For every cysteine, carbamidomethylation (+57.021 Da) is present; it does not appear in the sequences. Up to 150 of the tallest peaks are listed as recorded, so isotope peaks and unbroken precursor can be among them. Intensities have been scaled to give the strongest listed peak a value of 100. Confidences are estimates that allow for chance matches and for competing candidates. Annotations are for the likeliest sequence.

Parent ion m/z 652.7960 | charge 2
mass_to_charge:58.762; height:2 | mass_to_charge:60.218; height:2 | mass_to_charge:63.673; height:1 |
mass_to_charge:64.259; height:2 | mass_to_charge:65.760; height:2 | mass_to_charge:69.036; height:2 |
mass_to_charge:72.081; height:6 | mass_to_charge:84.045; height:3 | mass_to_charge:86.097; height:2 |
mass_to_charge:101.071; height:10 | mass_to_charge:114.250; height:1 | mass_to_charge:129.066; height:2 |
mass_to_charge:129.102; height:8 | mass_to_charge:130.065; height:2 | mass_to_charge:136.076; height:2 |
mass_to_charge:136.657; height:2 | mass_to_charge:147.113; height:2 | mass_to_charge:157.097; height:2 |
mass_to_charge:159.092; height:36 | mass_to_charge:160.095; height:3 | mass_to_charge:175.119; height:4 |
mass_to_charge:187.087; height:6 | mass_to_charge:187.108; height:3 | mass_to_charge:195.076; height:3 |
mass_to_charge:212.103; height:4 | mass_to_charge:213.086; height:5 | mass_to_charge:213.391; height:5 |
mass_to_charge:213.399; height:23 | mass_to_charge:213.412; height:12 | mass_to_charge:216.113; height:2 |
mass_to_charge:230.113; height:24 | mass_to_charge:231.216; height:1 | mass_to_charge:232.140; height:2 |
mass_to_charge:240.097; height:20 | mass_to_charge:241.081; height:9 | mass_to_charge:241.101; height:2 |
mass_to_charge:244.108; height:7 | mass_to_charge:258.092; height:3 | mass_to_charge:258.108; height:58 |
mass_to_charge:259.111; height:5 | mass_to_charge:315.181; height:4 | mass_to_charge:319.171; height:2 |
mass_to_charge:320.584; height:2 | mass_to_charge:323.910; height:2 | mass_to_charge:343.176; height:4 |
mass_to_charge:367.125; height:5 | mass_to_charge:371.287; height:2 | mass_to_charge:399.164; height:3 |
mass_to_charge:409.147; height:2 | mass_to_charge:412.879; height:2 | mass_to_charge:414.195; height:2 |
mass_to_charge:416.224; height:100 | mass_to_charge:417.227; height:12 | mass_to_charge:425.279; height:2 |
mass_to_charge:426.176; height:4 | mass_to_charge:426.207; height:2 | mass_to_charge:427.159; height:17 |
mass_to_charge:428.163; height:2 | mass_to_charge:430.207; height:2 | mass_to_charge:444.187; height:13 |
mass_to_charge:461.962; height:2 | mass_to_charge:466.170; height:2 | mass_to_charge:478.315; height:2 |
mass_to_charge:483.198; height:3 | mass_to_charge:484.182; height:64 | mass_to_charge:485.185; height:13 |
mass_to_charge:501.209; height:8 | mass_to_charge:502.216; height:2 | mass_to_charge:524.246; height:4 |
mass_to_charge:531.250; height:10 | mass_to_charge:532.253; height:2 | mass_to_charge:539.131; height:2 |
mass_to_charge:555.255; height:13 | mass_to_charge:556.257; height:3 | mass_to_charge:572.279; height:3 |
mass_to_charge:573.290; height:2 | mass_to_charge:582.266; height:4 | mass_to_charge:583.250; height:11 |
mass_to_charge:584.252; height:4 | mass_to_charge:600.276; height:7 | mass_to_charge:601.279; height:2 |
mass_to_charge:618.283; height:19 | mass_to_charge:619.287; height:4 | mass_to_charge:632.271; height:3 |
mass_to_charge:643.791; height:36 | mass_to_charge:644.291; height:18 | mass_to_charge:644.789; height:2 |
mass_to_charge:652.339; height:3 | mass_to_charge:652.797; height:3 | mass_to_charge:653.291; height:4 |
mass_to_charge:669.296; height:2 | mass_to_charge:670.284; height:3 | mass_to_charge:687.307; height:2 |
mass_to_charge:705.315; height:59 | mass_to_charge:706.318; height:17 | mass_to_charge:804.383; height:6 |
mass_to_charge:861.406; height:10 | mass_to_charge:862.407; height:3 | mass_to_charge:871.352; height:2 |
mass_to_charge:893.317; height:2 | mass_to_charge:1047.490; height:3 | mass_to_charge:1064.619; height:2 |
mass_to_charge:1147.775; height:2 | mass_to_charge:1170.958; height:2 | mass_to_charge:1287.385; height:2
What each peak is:
- 175.119: y1
- 232.140: y2
- 319.171: y3
- 416.224: y4
- 531.250: y5
- 618.283: y6
- 705.315: y7
- 804.383: y8
- 861.406: y9
- 1047.490: y10
- 524.246: y10^2
- 258.108: b2
- 444.187: b3
- 501.209: b4
- 600.276: b5
- 687.307: b6
- 240.097: b2-18
- 241.081: b2-17
- 426.176: b3-18
- 427.159: b3-17
- 483.198: b4-18
- 484.182: b4-17
- 582.266: b5-18
- 583.250: b5-17
- 669.296: b6-18
- 670.284: b6-17
- 871.352: b8-18
- 101.071: a1
- 230.113: a2
- 572.279: a5
- 643.791: precursor-18^2
- 652.797: precursor^2
- 129.102: GV-28 internal
- 157.097: GV internal
- 187.108: VS internal
- 213.086: DP internal
- 216.113: WG-28 internal
- 244.108: WG internal
- 343.176: WGV internal
- 430.207: WGVS internal
- 72.081: V immonium
- 84.045: E-18 immonium
- 159.092: W immonium
- 160.095: W immonium M+1
- 241.101: b2-18 M+1
- 259.111: b2 M+1
- 417.227: y4 M+1
- 428.163: b3-17 M+1
- 485.185: b4-17 M+1
- 502.216: b4 M+1
- 532.253: y5 M+1
- 584.252: b5-17 M+1
- 601.279: b5 M+1
- 619.287: y6 M+1
- 644.291: precursor-18^2 M+1
- 644.789: precursor-18^2 M+2
- 706.318: y7 M+1
- 862.407: y9 M+1
First choice: QEWGVSSDPSGR
Confidence in the match: confident
Modified residues: none; Chemical formula: C54H81N17O21; Monoisotopic mass: 1303.5793 Da; Explained intensity: 82%; From protein: asparagine synthase (glutamine-hydrolyzing) (CNAG_05425, J9VX68); Species: Cryptococcus neoformans; Measured neutral mass: 1303.577 Da

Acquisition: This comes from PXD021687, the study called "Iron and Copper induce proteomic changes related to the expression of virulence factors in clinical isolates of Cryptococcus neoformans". Organism(s): Cryptococcus neoformans VNI. Recorded for this sample: strain: clinical isolate 2807 (VNI); material: cytoplasmic protein extract of yeast cells; medium: minimal medium. Digestion enzyme: trypsin. MS instrument: Q Exactive HF.